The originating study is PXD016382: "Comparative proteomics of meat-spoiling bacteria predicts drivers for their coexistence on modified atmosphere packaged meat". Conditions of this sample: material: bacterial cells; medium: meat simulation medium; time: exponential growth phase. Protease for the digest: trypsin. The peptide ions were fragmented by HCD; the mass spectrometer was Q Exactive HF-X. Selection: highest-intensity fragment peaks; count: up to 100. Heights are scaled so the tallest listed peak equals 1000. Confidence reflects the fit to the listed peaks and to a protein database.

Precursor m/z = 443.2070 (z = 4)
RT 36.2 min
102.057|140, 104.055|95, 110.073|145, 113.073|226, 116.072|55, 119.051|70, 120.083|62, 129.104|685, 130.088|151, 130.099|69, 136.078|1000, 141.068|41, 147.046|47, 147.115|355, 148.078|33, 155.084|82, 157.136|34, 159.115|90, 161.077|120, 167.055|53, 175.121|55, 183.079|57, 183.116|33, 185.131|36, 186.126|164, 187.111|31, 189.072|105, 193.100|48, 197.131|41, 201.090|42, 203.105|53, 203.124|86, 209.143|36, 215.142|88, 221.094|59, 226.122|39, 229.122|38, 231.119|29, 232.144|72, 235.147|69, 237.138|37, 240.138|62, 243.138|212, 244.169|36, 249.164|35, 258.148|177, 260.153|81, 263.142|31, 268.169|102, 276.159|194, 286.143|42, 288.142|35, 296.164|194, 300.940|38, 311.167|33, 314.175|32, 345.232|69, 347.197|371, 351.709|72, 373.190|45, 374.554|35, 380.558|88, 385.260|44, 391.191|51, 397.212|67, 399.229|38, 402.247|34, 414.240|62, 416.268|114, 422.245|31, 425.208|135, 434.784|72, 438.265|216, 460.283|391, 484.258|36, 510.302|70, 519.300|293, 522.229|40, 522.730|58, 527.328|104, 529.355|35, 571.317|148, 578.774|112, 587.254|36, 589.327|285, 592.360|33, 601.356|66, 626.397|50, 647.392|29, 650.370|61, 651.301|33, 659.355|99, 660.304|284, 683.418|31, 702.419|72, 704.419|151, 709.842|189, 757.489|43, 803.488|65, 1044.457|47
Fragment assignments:
136.078 → imm. Y
129.104 → y1-18
147.115 → y1
660.304 → y10^2
276.159 → y2
709.842 → y11^2
258.148 → y2-18
130.088 → y1-17
110.073 → imm. H
102.057 → imm. E
578.774 → y9^2
104.055 → imm. M
221.094 → b2
391.191 → y3
193.100 → a2
522.229 → y8^2
288.142 → int GMV
651.301 → y10-18^2
Putative IDs:
- YGMVYIDRDEHDEK: 99%
Modified residues: none
Share of listed intensity explained: 36%
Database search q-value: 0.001
Measured neutral mass: 1768.799 Da